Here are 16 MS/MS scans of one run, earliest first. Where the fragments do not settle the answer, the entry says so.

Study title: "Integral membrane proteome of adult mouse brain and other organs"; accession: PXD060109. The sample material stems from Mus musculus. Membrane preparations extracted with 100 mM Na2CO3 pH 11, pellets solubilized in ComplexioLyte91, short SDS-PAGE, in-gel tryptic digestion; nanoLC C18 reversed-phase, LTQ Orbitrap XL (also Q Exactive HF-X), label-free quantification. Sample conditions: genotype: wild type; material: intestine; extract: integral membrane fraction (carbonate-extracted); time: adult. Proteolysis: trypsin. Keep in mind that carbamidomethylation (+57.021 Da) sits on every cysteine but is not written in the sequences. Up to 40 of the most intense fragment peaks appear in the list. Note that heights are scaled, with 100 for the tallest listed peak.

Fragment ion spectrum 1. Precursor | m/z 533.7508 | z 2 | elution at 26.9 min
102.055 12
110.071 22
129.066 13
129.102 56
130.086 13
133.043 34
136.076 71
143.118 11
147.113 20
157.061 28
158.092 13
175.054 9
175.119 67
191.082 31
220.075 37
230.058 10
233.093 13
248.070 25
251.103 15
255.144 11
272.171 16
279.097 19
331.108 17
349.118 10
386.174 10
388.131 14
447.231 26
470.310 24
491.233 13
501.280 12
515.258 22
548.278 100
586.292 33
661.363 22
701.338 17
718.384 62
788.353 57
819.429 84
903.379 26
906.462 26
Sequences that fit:
  CSTGITGTNR [0.99]
Error: -0.2 ppm
Cleavages seen: 7 of 9
Measured neutral mass: 1065.487 Da
Fragment matches:
102.055 12 unassigned
110.071 22 unassigned
129.066 13 unassigned
129.102 56 unassigned
130.086 13 unassigned
133.043 34 a1
136.076 71 unassigned
143.118 11 unassigned
147.113 20 unassigned
157.061 28 unassigned
158.092 13 y1-NH3
175.054 9 unassigned
175.119 67 y1
191.082 31 unassigned
220.075 37 a2
230.058 10 b2-H2O
233.093 13 unassigned
248.070 25 b2
251.103 15 unassigned
255.144 11 unassigned
272.171 16 unassigned
279.097 19 unassigned
331.108 17 b3-H2O
349.118 10 b3
386.174 10 unassigned
388.131 14 b4-H2O
447.231 26 y4
470.310 24 unassigned
491.233 13 unassigned
501.280 12 unassigned
515.258 22 unassigned
548.278 100 y5
586.292 33 unassigned
661.363 22 y6
701.338 17 unassigned
718.384 62 y7
788.353 57 unassigned
819.429 84 y8
903.379 26 unassigned
906.462 26 y9

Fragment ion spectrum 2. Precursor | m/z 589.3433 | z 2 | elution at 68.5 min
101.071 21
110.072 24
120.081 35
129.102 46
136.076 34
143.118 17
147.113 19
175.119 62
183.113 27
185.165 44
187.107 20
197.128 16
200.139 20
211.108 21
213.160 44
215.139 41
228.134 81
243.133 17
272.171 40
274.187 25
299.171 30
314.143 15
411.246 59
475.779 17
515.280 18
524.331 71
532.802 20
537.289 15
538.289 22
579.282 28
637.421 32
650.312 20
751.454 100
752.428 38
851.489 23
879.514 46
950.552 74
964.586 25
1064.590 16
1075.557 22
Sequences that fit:
  LNAQNIIHVR [0.99]
Error: -0.6 ppm
Cleavages seen: 8 of 9
Measured neutral mass: 1176.672 Da
Fragment matches:
101.071 21 immonium Q
110.072 24 immonium H
120.081 35 unassigned
129.102 46 unassigned
136.076 34 unassigned
143.118 17 unassigned
147.113 19 unassigned
175.119 62 y1
183.113 27 unassigned
185.165 44 unassigned
187.107 20 unassigned
197.128 16 unassigned
200.139 20 a2
211.108 21 b2-NH3
213.160 44 unassigned
215.139 41 unassigned
228.134 81 b2
243.133 17 unassigned
272.171 40 unassigned
274.187 25 y2
299.171 30 b3
314.143 15 int. NAQ
411.246 59 y3
475.779 17 y8++
515.280 18 unassigned
524.331 71 y4
532.802 20 y9++
537.289 15 unassigned
538.289 22 unassigned
579.282 28 unassigned
637.421 32 unassigned
650.312 20 unassigned
751.454 100 y6
752.428 38 unassigned
851.489 23 unassigned
879.514 46 y7
950.552 74 y8
964.586 25 unassigned
1064.590 16 y9
1075.557 22 unassigned

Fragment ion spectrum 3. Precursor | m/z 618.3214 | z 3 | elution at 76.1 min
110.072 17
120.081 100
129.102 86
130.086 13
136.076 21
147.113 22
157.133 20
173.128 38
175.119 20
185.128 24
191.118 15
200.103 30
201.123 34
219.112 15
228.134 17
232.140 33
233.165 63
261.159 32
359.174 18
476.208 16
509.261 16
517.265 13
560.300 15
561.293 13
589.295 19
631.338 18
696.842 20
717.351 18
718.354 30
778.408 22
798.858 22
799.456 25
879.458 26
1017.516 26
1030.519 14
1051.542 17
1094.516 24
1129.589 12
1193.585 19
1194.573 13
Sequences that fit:
  IFTVAQVDDNSIQM[Oxidation]KK [0.90]
Error: +1.3 ppm
Cleavages seen: 5 of 15
Measured neutral mass: 1851.942 Da
Fragment matches:
110.072 17 unassigned
120.081 100 immonium F
129.102 86 y1-H2O
130.086 13 y1-NH3
136.076 21 unassigned
147.113 22 y1
157.133 20 unassigned
173.128 38 unassigned
175.119 20 unassigned
185.128 24 unassigned
191.118 15 unassigned
200.103 30 unassigned
201.123 34 unassigned
219.112 15 unassigned
228.134 17 unassigned
232.140 33 unassigned
233.165 63 a2
261.159 32 b2
359.174 18 unassigned
476.208 16 unassigned
509.261 16 unassigned
517.265 13 unassigned
560.300 15 unassigned
561.293 13 unassigned
589.295 19 unassigned
631.338 18 unassigned
696.842 20 y12++
717.351 18 unassigned
718.354 30 unassigned
778.408 22 unassigned
798.858 22 unassigned
799.456 25 unassigned
879.458 26 unassigned
1017.516 26 unassigned
1030.519 14 y9-CH4SO
1051.542 17 unassigned
1094.516 24 y9
1129.589 12 y10-CH4SO
1193.585 19 y10
1194.573 13 unassigned
Likely co-fragmented peptide: LATATFAGIENK, 2+, precursor 618.34. Ions: 185.128 [b2] | 560.300 [y5] | 631.338 [y6] | 778.408 [y7] | 879.458 [y8] | 1051.542 [y10]

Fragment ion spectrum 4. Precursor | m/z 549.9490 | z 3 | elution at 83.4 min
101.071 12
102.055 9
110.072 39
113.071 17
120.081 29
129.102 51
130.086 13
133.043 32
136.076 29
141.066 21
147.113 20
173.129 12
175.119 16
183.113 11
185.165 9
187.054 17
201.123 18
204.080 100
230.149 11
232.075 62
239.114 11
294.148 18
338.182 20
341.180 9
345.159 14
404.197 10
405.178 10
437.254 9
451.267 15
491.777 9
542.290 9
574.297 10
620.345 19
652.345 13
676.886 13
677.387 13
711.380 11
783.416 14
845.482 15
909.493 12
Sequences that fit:
  CAIGVTHFQLVQM[Oxidation]K [0.90]
Error: -1.3 ppm
Cleavages seen: 6 of 13
Measured neutral mass: 1646.825 Da
Fragment matches:
101.071 12 immonium Q
102.055 9 unassigned
110.072 39 immonium H
113.071 17 unassigned
120.081 29 immonium F
129.102 51 y1-H2O
130.086 13 y1-NH3
133.043 32 a1
136.076 29 unassigned
141.066 21 unassigned
147.113 20 y1
173.129 12 int. VT-CO
175.119 16 unassigned
183.113 11 int. VT-H2O
185.165 9 unassigned
187.054 17 unassigned
201.123 18 int. VT
204.080 100 a2
230.149 11 y2-CH4SO
232.075 62 b2
239.114 11 int. TH
294.148 18 y2
338.182 20 int. VTH
341.180 9 unassigned
345.159 14 b3
404.197 10 y3-H2O
405.178 10 y3-NH3
437.254 9 unassigned
451.267 15 unassigned
491.777 9 unassigned
542.290 9 unassigned
574.297 10 y9++
620.345 19 y11-CH4SO++
652.345 13 y11++
676.886 13 unassigned
677.387 13 unassigned
711.380 11 unassigned
783.416 14 unassigned
845.482 15 unassigned
909.493 12 y7

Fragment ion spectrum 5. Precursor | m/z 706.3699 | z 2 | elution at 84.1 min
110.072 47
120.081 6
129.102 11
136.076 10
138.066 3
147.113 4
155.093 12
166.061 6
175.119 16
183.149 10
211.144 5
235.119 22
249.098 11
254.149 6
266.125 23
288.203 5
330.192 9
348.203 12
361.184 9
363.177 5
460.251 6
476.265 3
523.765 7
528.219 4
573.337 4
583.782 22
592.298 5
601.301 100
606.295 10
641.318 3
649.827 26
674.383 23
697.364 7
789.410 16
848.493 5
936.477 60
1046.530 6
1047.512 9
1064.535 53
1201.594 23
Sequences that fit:
  LPHQFDTLVGER [0.99]
Error: -0.2 ppm
Cleavages seen: 10 of 11
Measured neutral mass: 1410.725 Da
Fragment matches:
110.072 47 immonium H
120.081 6 immonium F
129.102 11 unassigned
136.076 10 unassigned
138.066 3 unassigned
147.113 4 unassigned
155.093 12 unassigned
166.061 6 unassigned
175.119 16 y1
183.149 10 a2
211.144 5 b2
235.119 22 int. PH
249.098 11 unassigned
254.149 6 unassigned
266.125 23 int. HQ
288.203 5 unassigned
330.192 9 b3-H2O
348.203 12 b3
361.184 9 y3
363.177 5 int. PHQ
460.251 6 y4
476.265 3 b4
523.765 7 y9-H2O++
528.219 4 int. HQFD
573.337 4 y5
583.782 22 unassigned
592.298 5 y10-H2O++
601.301 100 y10++
606.295 10 unassigned
641.318 3 y11-NH3++
649.827 26 y11++
674.383 23 y6
697.364 7 prec-H2O++
789.410 16 y7
848.493 5 unassigned
936.477 60 y8
1046.530 6 y9-H2O
1047.512 9 y9-NH3
1064.535 53 y9
1201.594 23 y10

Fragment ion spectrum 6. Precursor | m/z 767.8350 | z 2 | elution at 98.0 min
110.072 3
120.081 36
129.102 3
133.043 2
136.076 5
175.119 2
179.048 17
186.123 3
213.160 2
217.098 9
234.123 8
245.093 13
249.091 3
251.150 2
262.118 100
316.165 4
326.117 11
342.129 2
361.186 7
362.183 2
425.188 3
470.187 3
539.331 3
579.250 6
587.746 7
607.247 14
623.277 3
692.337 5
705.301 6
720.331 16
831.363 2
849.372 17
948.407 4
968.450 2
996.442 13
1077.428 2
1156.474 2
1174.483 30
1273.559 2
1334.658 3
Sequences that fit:
  FNVPEDQHLEFC [0.99]
Error: -0.2 ppm
Cleavages seen: 6 of 11
Measured neutral mass: 1533.655 Da
Fragment matches:
110.072 3 immonium H
120.081 36 immonium F
129.102 3 unassigned
133.043 2 immonium C(cam)
136.076 5 unassigned
175.119 2 unassigned
179.048 17 y1
186.123 3 unassigned
213.160 2 unassigned
217.098 9 unassigned
234.123 8 a2
245.093 13 b2-NH3
249.091 3 unassigned
251.150 2 int. HL
262.118 100 b2
316.165 4 unassigned
326.117 11 y2
342.129 2 int. PED
361.186 7 b3
362.183 2 unassigned
425.188 3 unassigned
470.187 3 int. PEDQ
539.331 3 unassigned
579.250 6 unassigned
587.746 7 y9++
607.247 14 int. PEDQH
623.277 3 unassigned
692.337 5 unassigned
705.301 6 y5
720.331 16 int. PEDQHL
831.363 2 unassigned
849.372 17 unassigned
948.407 4 unassigned
968.450 2 unassigned
996.442 13 unassigned
1077.428 2 y8
1156.474 2 y9-H2O
1174.483 30 y9
1273.559 2 y10
1334.658 3 unassigned

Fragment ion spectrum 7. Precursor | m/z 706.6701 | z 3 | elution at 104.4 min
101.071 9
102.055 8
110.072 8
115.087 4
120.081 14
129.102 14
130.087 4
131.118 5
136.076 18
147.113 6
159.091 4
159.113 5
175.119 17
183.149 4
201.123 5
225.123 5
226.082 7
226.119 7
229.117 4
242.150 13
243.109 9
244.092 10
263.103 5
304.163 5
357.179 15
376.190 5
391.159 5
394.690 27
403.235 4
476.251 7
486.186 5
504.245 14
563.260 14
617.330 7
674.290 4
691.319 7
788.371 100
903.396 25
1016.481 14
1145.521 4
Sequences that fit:
  IQDFLNQNELDPQCVER [0.99]
Error: +1.7 ppm
Cleavages seen: 12 of 16
Measured neutral mass: 2116.988 Da
Fragment matches:
101.071 9 immonium Q
102.055 8 immonium E
110.072 8 unassigned
115.087 4 unassigned
120.081 14 immonium F
129.102 14 unassigned
130.087 4 unassigned
131.118 5 unassigned
136.076 18 unassigned
147.113 6 unassigned
159.091 4 unassigned
159.113 5 unassigned
175.119 17 y1
183.149 4 unassigned
201.123 5 int. LD-CO
225.123 5 b2-NH3
226.082 7 unassigned
226.119 7 int. PQ
229.117 4 int. LD
242.150 13 b2
243.109 9 int. NQ
244.092 10 int. QD
263.103 5 int. DF
304.163 5 y2
357.179 15 b3
376.190 5 unassigned
391.159 5 int. QDF
394.690 27 y6++
403.235 4 unassigned
476.251 7 a4
486.186 5 unassigned
504.245 14 b4
563.260 14 y4
617.330 7 b5
674.290 4 y5-NH3
691.319 7 y5
788.371 100 y6
903.396 25 y7
1016.481 14 y8
1145.521 4 y9

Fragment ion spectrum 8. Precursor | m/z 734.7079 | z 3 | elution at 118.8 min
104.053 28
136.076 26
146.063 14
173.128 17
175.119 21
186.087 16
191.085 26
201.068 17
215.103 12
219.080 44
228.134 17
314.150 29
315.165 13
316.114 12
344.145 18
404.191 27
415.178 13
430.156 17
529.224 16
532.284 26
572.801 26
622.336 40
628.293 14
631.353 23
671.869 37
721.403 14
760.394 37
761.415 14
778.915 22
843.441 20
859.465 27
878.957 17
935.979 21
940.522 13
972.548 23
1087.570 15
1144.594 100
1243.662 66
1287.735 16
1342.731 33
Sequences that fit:
  MSINAEDVVVGDLVEVKGGDR [0.99]
Error: +0.9 ppm
Cleavages seen: 17 of 20
Measured neutral mass: 2201.102 Da
Fragment matches:
104.053 28 immonium M
136.076 26 unassigned
146.063 14 unassigned
173.128 17 unassigned
175.119 21 y1
186.087 16 int. NA
191.085 26 a2
201.068 17 b2-H2O
215.103 12 int. DV
219.080 44 b2
228.134 17 int. IN
314.150 29 b3-H2O
315.165 13 int. SIN
316.114 12 int. AED
344.145 18 int. EDV
404.191 27 y4
415.178 13 unassigned
430.156 17 int. NAED
529.224 16 unassigned
532.284 26 y5
572.801 26 y11++
622.336 40 y12++
628.293 14 unassigned
631.353 23 y6
671.869 37 y13++
721.403 14 y14++
760.394 37 y7
761.415 14 unassigned
778.915 22 y15++
843.441 20 y16++
859.465 27 y8
878.957 17 y17++
935.979 21 y18++
940.522 13 unassigned
972.548 23 y9
1087.570 15 y10
1144.594 100 y11
1243.662 66 y12
1287.735 16 unassigned
1342.731 33 y13

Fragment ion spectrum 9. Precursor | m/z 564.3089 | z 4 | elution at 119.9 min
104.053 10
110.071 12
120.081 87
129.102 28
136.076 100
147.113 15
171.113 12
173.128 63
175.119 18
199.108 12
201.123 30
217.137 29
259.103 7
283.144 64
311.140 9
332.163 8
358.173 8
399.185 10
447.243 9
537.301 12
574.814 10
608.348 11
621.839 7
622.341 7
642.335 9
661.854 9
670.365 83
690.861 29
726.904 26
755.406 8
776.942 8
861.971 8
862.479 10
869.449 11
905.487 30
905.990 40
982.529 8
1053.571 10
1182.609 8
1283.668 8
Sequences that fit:
  SIMISGNVLPDATRFHINLR [0.90]
Error: +0.6 ppm
Cleavages seen: 8 of 19
Measured neutral mass: 2253.206 Da
Fragment matches:
104.053 10 immonium M
110.071 12 immonium H
120.081 87 immonium F
129.102 28 unassigned
136.076 100 unassigned
147.113 15 unassigned
171.113 12 unassigned
173.128 63 a2
175.119 18 y1
199.108 12 unassigned
201.123 30 b2
217.137 29 unassigned
259.103 7 int. SGN
283.144 64 unassigned
311.140 9 unassigned
332.163 8 b3
358.173 8 int. SGNV
399.185 10 unassigned
447.243 9 y11+++
537.301 12 unassigned
574.814 10 unassigned
608.348 11 unassigned
621.839 7 y10++
622.341 7 y10++ 13C
642.335 9 unassigned
661.854 9 y11-NH3++
670.365 83 y11++
690.861 29 unassigned
726.904 26 y12++
755.406 8 unassigned
776.942 8 unassigned
861.971 8 y15++
862.479 10 y15++ 13C
869.449 11 unassigned
905.487 30 y16++
905.990 40 y16++ 13C
982.529 8 unassigned
1053.571 10 unassigned
1182.609 8 unassigned
1283.668 8 unassigned

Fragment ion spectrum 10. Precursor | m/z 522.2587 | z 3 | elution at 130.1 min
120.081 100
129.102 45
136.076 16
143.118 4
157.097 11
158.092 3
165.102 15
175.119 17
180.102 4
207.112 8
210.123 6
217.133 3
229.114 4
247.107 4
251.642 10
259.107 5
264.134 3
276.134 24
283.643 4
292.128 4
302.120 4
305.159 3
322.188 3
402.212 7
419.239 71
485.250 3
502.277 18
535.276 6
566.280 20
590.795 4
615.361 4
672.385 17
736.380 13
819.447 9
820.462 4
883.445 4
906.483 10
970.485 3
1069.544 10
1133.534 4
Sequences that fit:
  GVFQYSFGLM[Oxidation]PFR [0.99]
Error: -0.1 ppm
Cleavages seen: 9 of 12
Measured neutral mass: 1563.754 Da
Fragment matches:
120.081 100 immonium F
129.102 45 a2
136.076 16 immonium Y
143.118 4 unassigned
157.097 11 b2
158.092 3 y1-NH3
165.102 15 unassigned
175.119 17 y1
180.102 4 unassigned
207.112 8 unassigned
210.123 6 y3++
217.133 3 unassigned
229.114 4 unassigned
247.107 4 unassigned
251.642 10 y4-CH4SO++
259.107 5 unassigned
264.134 3 int. QY-CO
276.134 24 int. FQ
283.643 4 y4++
292.128 4 int. QY
302.120 4 unassigned
305.159 3 y2-NH3
322.188 3 y2
402.212 7 y3-NH3
419.239 71 y3
485.250 3 unassigned
502.277 18 y4-CH4SO
535.276 6 unassigned
566.280 20 y4
590.795 4 unassigned
615.361 4 y5-CH4SO
672.385 17 y6-CH4SO
736.380 13 y6
819.447 9 y7-CH4SO
820.462 4 unassigned
883.445 4 y7
906.483 10 y8-CH4SO
970.485 3 y8
1069.544 10 y9-CH4SO
1133.534 4 y9

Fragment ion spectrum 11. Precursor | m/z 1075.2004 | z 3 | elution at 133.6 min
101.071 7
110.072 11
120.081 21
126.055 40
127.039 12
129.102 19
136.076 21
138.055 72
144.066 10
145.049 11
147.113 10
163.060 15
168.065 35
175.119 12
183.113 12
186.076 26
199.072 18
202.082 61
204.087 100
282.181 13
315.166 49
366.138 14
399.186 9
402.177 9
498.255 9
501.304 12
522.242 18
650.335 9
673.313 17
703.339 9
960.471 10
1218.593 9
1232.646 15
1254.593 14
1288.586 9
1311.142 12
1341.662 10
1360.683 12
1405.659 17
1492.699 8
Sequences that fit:
  SNLLTQDNGILTFSNLSPGQYYFKPMM[Oxidation]K [0.45]
  SNLLTQDNGILTFSNLSPGQYYFKPM[Oxidation]MK [0.45]
Measured neutral mass: 3222.579 Da
Fragment matches under the best match:
101.071 7 immonium Q
110.072 11 unassigned
120.081 21 immonium F
126.055 40 unassigned
127.039 12 unassigned
129.102 19 y1-H2O
136.076 21 immonium Y
138.055 72 unassigned
144.066 10 unassigned
145.049 11 unassigned
147.113 10 y1
163.060 15 unassigned
168.065 35 unassigned
175.119 12 unassigned
183.113 12 unassigned
186.076 26 unassigned
199.072 18 unassigned
202.082 61 b2
204.087 100 unassigned
282.181 13 unassigned
315.166 49 b3
366.138 14 unassigned
399.186 9 unassigned
402.177 9 unassigned
498.255 9 unassigned
501.304 12 unassigned
522.242 18 y4
650.335 9 y5
673.313 17 unassigned
703.339 9 y11++
960.471 10 y7
1218.593 9 unassigned
1232.646 15 unassigned
1254.593 14 unassigned
1288.586 9 unassigned
1311.142 12 unassigned
1341.662 10 y11-CH4SO
1360.683 12 unassigned
1405.659 17 y11
1492.699 8 y12

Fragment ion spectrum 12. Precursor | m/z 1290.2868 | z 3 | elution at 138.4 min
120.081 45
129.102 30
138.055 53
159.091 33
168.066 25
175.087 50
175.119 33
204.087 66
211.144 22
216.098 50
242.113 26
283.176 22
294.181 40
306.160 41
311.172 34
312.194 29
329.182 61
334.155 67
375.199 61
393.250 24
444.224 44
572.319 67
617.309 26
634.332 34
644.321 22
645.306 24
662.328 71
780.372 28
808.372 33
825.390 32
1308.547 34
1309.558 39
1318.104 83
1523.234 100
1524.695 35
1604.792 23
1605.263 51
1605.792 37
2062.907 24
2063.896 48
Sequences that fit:
  FWTNLYPLTVPFAQKPNIDVTDAMMNQGWDAER [0.60]
Measured neutral mass: 3867.839 Da
Fragment matches:
120.081 45 immonium F
129.102 30 unassigned
138.055 53 unassigned
159.091 33 immonium W
168.066 25 unassigned
175.087 50 unassigned
175.119 33 y1
204.087 66 unassigned
211.144 22 unassigned
216.098 50 unassigned
242.113 26 unassigned
283.176 22 unassigned
294.181 40 int. PLT-H2O
306.160 41 a2
311.172 34 int. TNL-H2O
312.194 29 int. PLT
329.182 61 int. TNL
334.155 67 b2
375.199 61 y3
393.250 24 unassigned
444.224 44 int. PFAQ
572.319 67 int. PFAQK
617.309 26 unassigned
634.332 34 a5
644.321 22 b5-H2O
645.306 24 b5-NH3
662.328 71 b5
780.372 28 unassigned
808.372 33 b6-NH3
825.390 32 b6
1308.547 34 y11
1309.558 39 y11 13C
1318.104 83 unassigned
1523.234 100 unassigned
1524.695 35 unassigned
1604.792 23 unassigned
1605.263 51 unassigned
1605.792 37 unassigned
2062.907 24 y18
2063.896 48 y18 13C

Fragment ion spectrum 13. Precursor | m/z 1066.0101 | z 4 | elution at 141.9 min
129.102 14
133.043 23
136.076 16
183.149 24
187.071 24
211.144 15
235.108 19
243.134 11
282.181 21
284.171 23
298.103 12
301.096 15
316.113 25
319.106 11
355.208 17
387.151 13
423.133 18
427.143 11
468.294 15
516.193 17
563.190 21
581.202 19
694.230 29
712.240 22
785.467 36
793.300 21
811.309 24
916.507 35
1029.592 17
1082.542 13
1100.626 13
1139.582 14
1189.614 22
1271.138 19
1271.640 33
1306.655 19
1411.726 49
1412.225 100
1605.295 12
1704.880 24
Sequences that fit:
  DFCGTMVIEGEEAPIAYTLDDTKPDGTYAAIMGFILAHK [0.90]
Error: +0.2 ppm
Cleavages seen: 17 of 38
Measured neutral mass: 4260.011 Da
Fragment matches:
129.102 14 y1-H2O
133.043 23 immonium C(cam)
136.076 16 immonium Y
183.149 24 int. PI-CO
187.071 24 int. EG
211.144 15 int. PI
235.108 19 a2
243.134 11 int. IE
282.181 21 int. API
284.171 23 y2
298.103 12 int. EGE-H2O
301.096 15 int. CGT-H2O
316.113 25 int. EGE
319.106 11 int. CGT
355.208 17 y3
387.151 13 int. GEEA
423.133 18 b3
427.143 11 unassigned
468.294 15 y4
516.193 17 unassigned
563.190 21 b5-H2O
581.202 19 b5
694.230 29 b6-H2O
712.240 22 b6
785.467 36 y7
793.300 21 b7-H2O
811.309 24 b7
916.507 35 y8
1029.592 17 y9
1082.542 13 y20++
1100.626 13 y10
1139.582 14 unassigned
1189.614 22 y22++
1271.138 19 y23++
1271.640 33 y23++ 13C
1306.655 19 y24++
1411.726 49 y26++
1412.225 100 y26++ 13C
1605.295 12 unassigned
1704.880 24 y16

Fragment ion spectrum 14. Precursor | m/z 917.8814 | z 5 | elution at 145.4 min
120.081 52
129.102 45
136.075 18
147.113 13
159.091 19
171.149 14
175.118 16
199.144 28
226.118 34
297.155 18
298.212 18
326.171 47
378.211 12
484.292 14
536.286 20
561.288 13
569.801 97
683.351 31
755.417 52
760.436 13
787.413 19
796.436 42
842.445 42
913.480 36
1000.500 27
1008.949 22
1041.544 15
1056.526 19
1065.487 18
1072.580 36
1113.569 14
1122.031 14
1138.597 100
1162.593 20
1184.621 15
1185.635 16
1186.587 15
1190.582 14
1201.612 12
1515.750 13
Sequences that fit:
  VVVWYLQNCLANLFVGAWEPRPEGPLPLDIPQASPQQVQR [0.90]
Error: -0.7 ppm
Cleavages seen: 10 of 39
Measured neutral mass: 4584.371 Da
Fragment matches:
120.081 52 immonium F
129.102 45 unassigned
136.075 18 immonium Y
147.113 13 unassigned
159.091 19 immonium W
171.149 14 a2
175.118 16 y1
199.144 28 b2
226.118 34 int. PQ
297.155 18 int. PQA
298.212 18 b3
326.171 47 int. PLD
378.211 12 y6++
484.292 14 b4
536.286 20 unassigned
561.288 13 y10-NH3++
569.801 97 y10++
683.351 31 unassigned
755.417 52 y6
760.436 13 b6
787.413 19 unassigned
796.436 42 unassigned
842.445 42 y7
913.480 36 y8
1000.500 27 unassigned
1008.949 22 unassigned
1041.544 15 y9
1056.526 19 unassigned
1065.487 18 unassigned
1072.580 36 unassigned
1113.569 14 unassigned
1122.031 14 unassigned
1138.597 100 y10
1162.593 20 unassigned
1184.621 15 unassigned
1185.635 16 unassigned
1186.587 15 unassigned
1190.582 14 unassigned
1201.612 12 unassigned
1515.750 13 unassigned

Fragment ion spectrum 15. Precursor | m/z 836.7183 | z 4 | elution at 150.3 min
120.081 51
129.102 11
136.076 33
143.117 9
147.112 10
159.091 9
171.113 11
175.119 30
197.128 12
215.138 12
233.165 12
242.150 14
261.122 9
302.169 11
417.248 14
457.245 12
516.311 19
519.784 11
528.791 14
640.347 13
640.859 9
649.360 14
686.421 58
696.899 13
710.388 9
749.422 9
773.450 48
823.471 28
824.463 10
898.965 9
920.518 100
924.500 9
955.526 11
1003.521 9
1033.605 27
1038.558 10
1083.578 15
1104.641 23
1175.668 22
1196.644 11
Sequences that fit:
  AGIPQDKIPYITLSTGGIETLAAIFSGLVIER [0.99]
Error: +0.1 ppm
Cleavages seen: 16 of 31
Measured neutral mass: 3342.844 Da
Fragment matches:
120.081 51 immonium F
129.102 11 unassigned
136.076 33 immonium Y
143.117 9 int. GI-CO
147.112 10 unassigned
159.091 9 unassigned
171.113 11 int. GI
175.119 30 y1
197.128 12 int. IT-H2O
215.138 12 int. IT
233.165 12 unassigned
242.150 14 b3
261.122 9 int. PY
302.169 11 int. TLS
417.248 14 y3
457.245 12 unassigned
516.311 19 y4
519.784 11 unassigned
528.791 14 unassigned
640.347 13 b12-H2O++
640.859 9 b12-NH3++
649.360 14 b12++
686.421 58 y6
696.899 13 b13-H2O++
710.388 9 b7
749.422 9 b14++
773.450 48 y7
823.471 28 b8
824.463 10 unassigned
898.965 9 unassigned
920.518 100 b9
924.500 9 unassigned
955.526 11 unassigned
1003.521 9 unassigned
1033.605 27 y9
1038.558 10 unassigned
1083.578 15 b10
1104.641 23 y10
1175.668 22 y11
1196.644 11 b11

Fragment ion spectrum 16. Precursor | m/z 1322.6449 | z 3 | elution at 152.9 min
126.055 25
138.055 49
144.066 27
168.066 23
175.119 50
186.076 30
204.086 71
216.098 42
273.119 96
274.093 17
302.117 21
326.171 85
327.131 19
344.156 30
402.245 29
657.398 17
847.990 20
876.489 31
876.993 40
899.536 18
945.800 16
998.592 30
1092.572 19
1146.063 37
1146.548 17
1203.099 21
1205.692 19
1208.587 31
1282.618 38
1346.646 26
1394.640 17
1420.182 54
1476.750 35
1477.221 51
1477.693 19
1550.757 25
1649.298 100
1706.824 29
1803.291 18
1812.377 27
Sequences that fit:
  SQGAPLDPTFLFQCITANIICSIVFGERFEYTDR [0.90]
Error: +0.0 ppm
Cleavages seen: 10 of 33
Measured neutral mass: 3964.913 Da
Fragment matches:
126.055 25 unassigned
138.055 49 unassigned
144.066 27 unassigned
168.066 23 unassigned
175.119 50 y1
186.076 30 unassigned
204.086 71 unassigned
216.098 42 b2
273.119 96 b3
274.093 17 unassigned
302.117 21 unassigned
326.171 85 int. PLD
327.131 19 b4-NH3
344.156 30 b4
402.245 29 unassigned
657.398 17 unassigned
847.990 20 unassigned
876.489 31 unassigned
876.993 40 unassigned
899.536 18 unassigned
945.800 16 unassigned
998.592 30 unassigned
1092.572 19 unassigned
1146.063 37 y19++
1146.548 17 unassigned
1203.099 21 unassigned
1205.692 19 unassigned
1208.587 31 unassigned
1282.618 38 y21++
1346.646 26 y22++
1394.640 17 unassigned
1420.182 54 y23++
1476.750 35 unassigned
1477.221 51 unassigned
1477.693 19 unassigned
1550.757 25 unassigned
1649.298 100 y27++
1706.824 29 b30++
1803.291 18 unassigned
1812.377 27 unassigned